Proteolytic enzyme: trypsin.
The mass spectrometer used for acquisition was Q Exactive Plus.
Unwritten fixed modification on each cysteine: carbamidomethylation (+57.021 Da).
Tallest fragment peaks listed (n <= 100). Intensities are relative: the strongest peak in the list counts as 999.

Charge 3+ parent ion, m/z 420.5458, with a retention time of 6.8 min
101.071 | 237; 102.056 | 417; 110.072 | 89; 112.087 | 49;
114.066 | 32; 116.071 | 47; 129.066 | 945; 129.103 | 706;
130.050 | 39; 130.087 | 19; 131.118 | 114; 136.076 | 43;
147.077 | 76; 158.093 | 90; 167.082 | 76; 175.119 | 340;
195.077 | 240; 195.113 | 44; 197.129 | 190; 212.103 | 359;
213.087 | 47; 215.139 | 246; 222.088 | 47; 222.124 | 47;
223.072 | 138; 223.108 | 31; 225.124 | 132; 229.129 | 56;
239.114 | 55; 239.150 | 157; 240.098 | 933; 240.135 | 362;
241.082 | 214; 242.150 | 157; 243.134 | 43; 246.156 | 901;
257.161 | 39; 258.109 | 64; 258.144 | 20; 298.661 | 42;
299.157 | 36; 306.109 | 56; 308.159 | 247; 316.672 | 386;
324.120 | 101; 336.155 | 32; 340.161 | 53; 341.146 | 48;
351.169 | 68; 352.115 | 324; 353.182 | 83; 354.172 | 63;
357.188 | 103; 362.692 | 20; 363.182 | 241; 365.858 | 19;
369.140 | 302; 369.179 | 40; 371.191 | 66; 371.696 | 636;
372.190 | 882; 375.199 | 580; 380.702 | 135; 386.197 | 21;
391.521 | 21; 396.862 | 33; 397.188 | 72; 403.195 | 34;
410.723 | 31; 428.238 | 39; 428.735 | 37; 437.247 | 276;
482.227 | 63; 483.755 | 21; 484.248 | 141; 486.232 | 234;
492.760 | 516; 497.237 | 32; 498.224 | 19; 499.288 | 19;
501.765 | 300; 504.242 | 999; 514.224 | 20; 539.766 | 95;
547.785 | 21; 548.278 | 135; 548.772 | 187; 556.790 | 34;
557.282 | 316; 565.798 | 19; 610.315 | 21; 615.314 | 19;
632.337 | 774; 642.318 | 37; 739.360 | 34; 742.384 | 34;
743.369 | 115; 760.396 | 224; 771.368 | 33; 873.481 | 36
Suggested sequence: EQELQKEEAR (very strong, 99%)
PTMs: none
Bonds covered: 9 of 9
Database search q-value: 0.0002
Precursor neutral mass: 1258.616 Da
Order taken from the database: none
Fragment assignments:
175.119,y1 +R
246.156,y2 +A
375.199,y3 +E
504.242,y4 +E
632.337,y5 +K
316.672,y5++
760.396,y6 +Q
380.702,y6++
873.481,y7 +L
437.247,y7++
501.765,y8++ +E
565.798,y9++ +Q
258.109,b2 +EQ
158.093,y1-NH3
229.129,y2-NH3
357.188,y3-H2O
486.232,y4-H2O
615.314,y5-NH3
308.159,y5-NH3++
742.384,y6-H2O
743.369,y6-NH3
371.696,y6-H2O++
372.190,y6-NH3++
428.238,y7-H2O++
428.735,y7-NH3++
492.760,y8-H2O++
556.790,y9-H2O++
557.282,y9-NH3++
240.098,b2-H2O
241.082,b2-NH3
369.140,b3-H2O
482.227,b4-H2O
739.360,b6-NH3
102.056,a1
215.139,int(EL-CO)
225.124,int(EL-H2O)
240.135,int(KE-H2O)
242.150,int(LQ)
243.134,int(EL)
257.161,int(QK)
258.144,int(KE)
353.182,int(QEL-H2O)
371.191,int(QEL)
499.288,int(ELQK)
101.071,imm. Q
112.087,imm. R-NH3